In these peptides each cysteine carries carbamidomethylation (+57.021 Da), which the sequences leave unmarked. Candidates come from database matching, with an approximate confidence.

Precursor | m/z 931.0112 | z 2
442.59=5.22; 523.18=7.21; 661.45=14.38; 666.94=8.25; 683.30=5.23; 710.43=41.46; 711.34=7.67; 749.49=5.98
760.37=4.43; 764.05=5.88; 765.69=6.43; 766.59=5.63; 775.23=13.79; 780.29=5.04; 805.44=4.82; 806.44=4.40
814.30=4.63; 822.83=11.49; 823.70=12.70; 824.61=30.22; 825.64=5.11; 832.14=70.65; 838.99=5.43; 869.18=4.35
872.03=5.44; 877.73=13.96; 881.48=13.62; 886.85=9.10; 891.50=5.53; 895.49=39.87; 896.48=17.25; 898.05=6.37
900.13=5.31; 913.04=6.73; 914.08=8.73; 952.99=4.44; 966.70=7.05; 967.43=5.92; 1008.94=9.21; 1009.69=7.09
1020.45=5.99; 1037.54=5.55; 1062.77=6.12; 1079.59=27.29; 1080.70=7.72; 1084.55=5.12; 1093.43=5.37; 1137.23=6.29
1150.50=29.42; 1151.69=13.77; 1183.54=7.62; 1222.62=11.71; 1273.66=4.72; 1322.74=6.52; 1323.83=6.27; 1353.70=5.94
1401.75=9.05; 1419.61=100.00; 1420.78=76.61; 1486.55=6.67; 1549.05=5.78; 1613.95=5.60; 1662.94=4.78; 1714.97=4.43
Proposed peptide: VVNEPTAAALAYGLDKTK
Confidence: 0.99
Modified residues: none
Elemental formula: C83H137N21O27
Source protein: Heat shock 70 kDa protein, mitochondrial, putative (Tb06.4F7.750, Q585X3)
Taxon: Trypanosoma brucei
Residues the ladder does not order: T6-A7, A9-L10, G13-K16
Fragment assignments: y6+ (661.45), a7+ (683.30), y14++ (710.43), y15++ (775.23), y16-H2O++ (822.83), y7+ (824.61), y7+ 13C (825.64), y16++ (832.14), y17++ (881.48), y8+ (895.49), y8+ 13C (896.48), b10+ (966.70), b11-NH3+ (1020.45), b11+ (1037.54), y10+ (1079.59), y10+ 13C (1080.70), y11+ (1150.50), y11+ 13C (1151.69), b12-NH3+ (1183.54), y13+ (1322.74), y13+ 13C (1323.83), b14-NH3+ (1353.70), y14-H2O+ (1401.75), y14+ (1419.61), y14+ 13C (1420.78), b16+ (1613.95), y16+ (1662.94), b17+ (1714.97)

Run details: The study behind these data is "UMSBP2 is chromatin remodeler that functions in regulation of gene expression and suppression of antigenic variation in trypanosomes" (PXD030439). The sample is from Trypanosoma brucei. The study examines whether the Trypanosoma brucei zinc-finger protein UMSBP2 acts as a chromatin remodeler. Proteins binding UMSBP2 were captured from cell lysate on an affinity column carrying UMSBP2, eluted with high salt, separated by SDS-PAGE, and gel bands were identified by LC-MS/MS. Sample conditions: material: cell lysate; treatment: affinity pull-down with TbUMSBP2 bait; extract: high-salt eluate, SDS-PAGE gel band, tryptic digest. The sample was digested using trypsin. Peptides were fragmented with CID and the spectra were recorded on LTQ Orbitrap. Fragment masses are of low resolution, good to about 0.5 m/z.